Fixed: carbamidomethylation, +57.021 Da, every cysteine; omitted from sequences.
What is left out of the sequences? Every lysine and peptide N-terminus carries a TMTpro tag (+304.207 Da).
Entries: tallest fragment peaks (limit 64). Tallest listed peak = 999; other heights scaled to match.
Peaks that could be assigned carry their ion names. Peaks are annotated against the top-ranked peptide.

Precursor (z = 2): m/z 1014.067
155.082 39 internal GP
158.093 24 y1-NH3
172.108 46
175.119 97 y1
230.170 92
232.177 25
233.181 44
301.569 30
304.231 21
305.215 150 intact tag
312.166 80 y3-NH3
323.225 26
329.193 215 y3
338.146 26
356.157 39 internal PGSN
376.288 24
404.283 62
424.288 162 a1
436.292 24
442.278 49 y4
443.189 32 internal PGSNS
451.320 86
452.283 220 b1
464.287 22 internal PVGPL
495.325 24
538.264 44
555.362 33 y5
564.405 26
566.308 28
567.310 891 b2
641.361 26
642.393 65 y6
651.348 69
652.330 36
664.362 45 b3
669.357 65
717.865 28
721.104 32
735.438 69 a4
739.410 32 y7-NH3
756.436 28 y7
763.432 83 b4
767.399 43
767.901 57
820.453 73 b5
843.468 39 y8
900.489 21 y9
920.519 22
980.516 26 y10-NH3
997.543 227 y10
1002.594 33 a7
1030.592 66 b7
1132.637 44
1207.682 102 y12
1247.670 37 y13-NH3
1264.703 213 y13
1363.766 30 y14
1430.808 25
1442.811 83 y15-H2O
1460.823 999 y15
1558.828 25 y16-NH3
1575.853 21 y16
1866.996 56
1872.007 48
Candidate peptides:
* FDPVGPLPGSNSLLPGR	99%
Modified residues: only the fixed ones
Theoretical neutral mass: 2026.1172 Da
Backbone bonds with an ion: 14 of 16

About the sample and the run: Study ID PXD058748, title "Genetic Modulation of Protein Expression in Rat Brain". The sample was taken from Rattus norvegicus. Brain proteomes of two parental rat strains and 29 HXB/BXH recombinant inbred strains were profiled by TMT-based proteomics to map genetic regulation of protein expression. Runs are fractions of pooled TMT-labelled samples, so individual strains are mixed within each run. The sample: material: whole brain. enzyme=trypsin. The instrument in this experiment was Orbitrap Fusion; ions were fragmented by HCD.